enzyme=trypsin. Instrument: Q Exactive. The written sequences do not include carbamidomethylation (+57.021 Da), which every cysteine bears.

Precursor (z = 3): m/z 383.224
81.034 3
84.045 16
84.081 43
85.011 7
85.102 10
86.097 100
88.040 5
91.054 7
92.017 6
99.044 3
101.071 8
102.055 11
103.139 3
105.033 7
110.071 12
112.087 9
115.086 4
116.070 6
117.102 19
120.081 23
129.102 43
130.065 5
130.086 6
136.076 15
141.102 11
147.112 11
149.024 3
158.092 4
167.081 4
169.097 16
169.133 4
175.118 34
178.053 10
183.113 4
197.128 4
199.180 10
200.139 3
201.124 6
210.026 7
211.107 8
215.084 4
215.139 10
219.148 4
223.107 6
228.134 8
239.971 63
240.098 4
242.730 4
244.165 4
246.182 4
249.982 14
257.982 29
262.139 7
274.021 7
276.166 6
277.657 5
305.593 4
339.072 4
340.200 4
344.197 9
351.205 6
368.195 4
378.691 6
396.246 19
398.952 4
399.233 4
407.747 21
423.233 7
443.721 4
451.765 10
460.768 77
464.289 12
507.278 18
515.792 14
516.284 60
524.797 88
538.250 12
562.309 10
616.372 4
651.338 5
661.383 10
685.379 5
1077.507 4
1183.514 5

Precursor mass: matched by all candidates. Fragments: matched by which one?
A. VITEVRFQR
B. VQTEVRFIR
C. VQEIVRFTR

Best fit: C
Per candidate, the matched b and y ions number 2 for A, 4 for B and 7 for C.

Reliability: 0.99
Assigned peaks: Imm-E-H2O = 84.045 | Imm-L/I = 86.097 | Imm-Q = 101.071 | Imm-E = 102.055 | Imm-R-NH3 = 112.087 | Imm-F = 120.081 | y1-NH3+ = 158.092 | y1+ = 175.118 | a2+ = 200.139 | b2-NH3+ = 211.107 | b2+ = 228.134 | y2+ = 276.166 | y6++ = 396.246 | y3+ = 423.233 | y7-H2O++ = 451.765 | y7++ = 460.768 | y8-H2O++ = 515.792 | y8-NH3++ = 516.284 | y8++ = 524.797 | y4-NH3+ = 562.309